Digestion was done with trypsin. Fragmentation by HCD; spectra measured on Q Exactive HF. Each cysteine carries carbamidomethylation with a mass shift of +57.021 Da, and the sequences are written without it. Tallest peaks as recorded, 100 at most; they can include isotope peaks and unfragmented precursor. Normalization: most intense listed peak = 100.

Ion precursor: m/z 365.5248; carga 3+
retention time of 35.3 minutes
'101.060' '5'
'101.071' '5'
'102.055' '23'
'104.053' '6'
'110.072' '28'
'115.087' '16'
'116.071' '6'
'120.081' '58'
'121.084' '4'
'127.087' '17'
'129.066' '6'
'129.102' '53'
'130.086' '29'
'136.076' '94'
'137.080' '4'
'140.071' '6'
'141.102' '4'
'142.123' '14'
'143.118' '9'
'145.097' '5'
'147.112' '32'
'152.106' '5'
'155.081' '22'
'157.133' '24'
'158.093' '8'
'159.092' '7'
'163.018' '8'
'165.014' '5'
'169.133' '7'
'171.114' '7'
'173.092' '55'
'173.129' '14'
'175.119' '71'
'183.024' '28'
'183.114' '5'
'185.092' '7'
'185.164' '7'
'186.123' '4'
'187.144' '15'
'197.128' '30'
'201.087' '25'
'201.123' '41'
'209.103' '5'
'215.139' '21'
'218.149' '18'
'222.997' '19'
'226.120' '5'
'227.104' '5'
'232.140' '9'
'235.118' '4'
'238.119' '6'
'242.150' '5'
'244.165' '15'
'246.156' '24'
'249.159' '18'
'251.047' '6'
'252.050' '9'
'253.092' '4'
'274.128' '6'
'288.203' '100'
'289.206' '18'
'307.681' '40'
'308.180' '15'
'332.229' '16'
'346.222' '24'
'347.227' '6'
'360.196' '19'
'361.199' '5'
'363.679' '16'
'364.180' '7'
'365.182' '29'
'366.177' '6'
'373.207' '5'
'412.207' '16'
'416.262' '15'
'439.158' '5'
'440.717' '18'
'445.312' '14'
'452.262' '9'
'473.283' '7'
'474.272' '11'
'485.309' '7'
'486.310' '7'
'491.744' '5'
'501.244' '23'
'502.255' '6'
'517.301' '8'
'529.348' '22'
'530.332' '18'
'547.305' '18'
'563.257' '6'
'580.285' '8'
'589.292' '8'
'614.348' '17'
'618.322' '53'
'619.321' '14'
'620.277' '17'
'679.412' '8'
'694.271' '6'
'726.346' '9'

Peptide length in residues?
Peptide length = 10 residues.

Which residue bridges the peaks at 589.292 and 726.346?
The interval measures 137.054 and matches histidine (H), residue mass 137.059.

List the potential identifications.
LTGPHDADLR, confident, 99%

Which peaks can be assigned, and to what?
288.203 y2 | 175.119 y1 | 197.128 b2-18 | 110.072 Imm-H | 215.139 b2 | 289.206 y2 iso1 | 440.717 y8^2 | 412.207 y7^2 | 363.679 y6^2 | 244.165 a3 | 187.144 a2 | 474.272 y4 | 726.346 y6 | 589.292 y5 | 158.093 y1-17 | 364.180 y6^2 iso1 | 439.158 HDAD internal

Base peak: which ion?
m/z 288.203 is due to y2, that is, the last 2 residues (LR), charge 1+.

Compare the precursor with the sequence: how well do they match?
Since the calculated m/z is 365.5245, the error works out to +0.9 ppm.

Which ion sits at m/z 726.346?
m/z 726.346 represents y6, namely the last 6 residues (HDADLR), charge 1+.